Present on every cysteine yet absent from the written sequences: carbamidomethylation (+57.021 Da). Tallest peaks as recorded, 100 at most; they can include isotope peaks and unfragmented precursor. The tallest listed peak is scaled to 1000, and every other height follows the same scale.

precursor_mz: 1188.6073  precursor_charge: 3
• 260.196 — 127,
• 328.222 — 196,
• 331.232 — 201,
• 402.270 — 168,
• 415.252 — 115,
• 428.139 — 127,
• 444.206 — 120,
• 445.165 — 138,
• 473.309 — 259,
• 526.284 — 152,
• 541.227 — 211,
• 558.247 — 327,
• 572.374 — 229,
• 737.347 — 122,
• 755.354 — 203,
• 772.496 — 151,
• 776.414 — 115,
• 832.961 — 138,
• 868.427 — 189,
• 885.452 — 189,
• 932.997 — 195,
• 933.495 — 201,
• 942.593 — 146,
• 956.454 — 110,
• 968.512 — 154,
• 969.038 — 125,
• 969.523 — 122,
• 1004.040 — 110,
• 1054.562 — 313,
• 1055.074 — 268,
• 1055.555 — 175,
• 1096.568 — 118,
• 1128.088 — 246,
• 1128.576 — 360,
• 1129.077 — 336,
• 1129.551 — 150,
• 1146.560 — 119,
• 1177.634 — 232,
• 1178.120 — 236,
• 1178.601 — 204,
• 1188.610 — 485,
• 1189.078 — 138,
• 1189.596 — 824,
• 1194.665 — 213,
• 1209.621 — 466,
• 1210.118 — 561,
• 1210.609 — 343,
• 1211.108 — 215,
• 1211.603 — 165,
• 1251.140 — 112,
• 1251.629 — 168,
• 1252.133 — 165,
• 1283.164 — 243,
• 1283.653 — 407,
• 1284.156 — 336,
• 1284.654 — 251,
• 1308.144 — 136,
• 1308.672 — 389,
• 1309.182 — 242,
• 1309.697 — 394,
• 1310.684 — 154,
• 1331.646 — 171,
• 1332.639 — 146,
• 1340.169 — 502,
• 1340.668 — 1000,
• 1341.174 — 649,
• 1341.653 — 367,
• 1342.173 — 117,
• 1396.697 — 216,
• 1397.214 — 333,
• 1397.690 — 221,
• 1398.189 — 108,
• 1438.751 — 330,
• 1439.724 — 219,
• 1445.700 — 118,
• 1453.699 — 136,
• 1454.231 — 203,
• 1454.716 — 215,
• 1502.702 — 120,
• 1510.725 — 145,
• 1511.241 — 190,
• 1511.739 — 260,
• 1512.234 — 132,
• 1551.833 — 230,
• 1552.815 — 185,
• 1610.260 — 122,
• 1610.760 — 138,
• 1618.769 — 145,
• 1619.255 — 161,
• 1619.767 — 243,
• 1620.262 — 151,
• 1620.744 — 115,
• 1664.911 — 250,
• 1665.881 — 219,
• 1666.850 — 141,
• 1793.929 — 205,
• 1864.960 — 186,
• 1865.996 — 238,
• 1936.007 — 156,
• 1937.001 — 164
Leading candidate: TIISENNLNFYM[+15.9949]TAAAELLEDHDAVTVVAAAIK [high, 99%]
Chemical formula: C157H251N39O53S
Precursor error: +3.8 ppm
Source protein: DEAD-box ATP-dependent RNA helicase CshA (cshA, A0ABM5M4I0)
Position in protein: 389-421
Species: Bacillus atrophaeus
Observed mass: 3562.800 Da
Order not shown by the fragments: T1-I3, E20-D21, H22-D23, A24-V25, T26-V27, I32-K33
Peak identities: y_2 at 260.196; b_3 at 328.222; y_3 at 331.232; y_4 at 402.270; b_4 at 415.252; ISEN internal at 444.206; SENN internal at 445.165; y_5 at 473.309; b_5-H2O at 526.284; y_6 at 572.374; b_7-NH3 at 755.354; y_8 at 772.496; y_15^2+ at 776.414; y_16^2+ at 832.961; b_8-NH3 at 868.427; b_8 at 885.452; y_18^2+ at 932.997; y_18^2+ 13C at 933.495; y_10 at 942.593; y_19^2+ at 968.512; y_20^2+ at 1004.040; y_21^2+ at 1054.562; y_22^2+ at 1128.088; b_10-NH3 at 1129.551; b_10 at 1146.560; y_12-NH3 at 1177.634; y_12 at 1194.665; y_23^2+ at 1209.621; y_23^2+ 13C at 1210.118; y_24-CH4SO^2+ at 1251.140; y_24^2+ at 1283.164; y_25-NH3^2+ at 1331.646; y_25^2+ at 1340.169; y_25^2+ 13C at 1340.668; y_25^2+ 13C2 at 1341.174; y_26^2+ at 1396.697; y_14 at 1438.751; y_27^2+ at 1453.699; y_28^2+ at 1510.725; y_15 at 1551.833; y_30-NH3^2+ at 1610.260; y_30-NH3^2+ 13C at 1610.760; y_30^2+ at 1618.769; y_16 at 1664.911; y_31-NH3^2+ at 1666.850; y_17 at 1793.929; y_18 at 1864.960; y_19 at 1936.007; y_19 13C at 1937.001

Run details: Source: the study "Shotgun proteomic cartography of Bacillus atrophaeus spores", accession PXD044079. The sample analysed here came from Bacillus atrophaeus ATCC 9372. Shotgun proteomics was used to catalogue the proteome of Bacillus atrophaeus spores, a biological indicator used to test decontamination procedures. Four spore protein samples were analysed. Experimental condition: strain: ATCC 9372; material: spores; extract: SDS-PAGE single band, trypsin digest. Digestion of the proteins employed trypsin. MS/MS acquired on Q Exactive HF.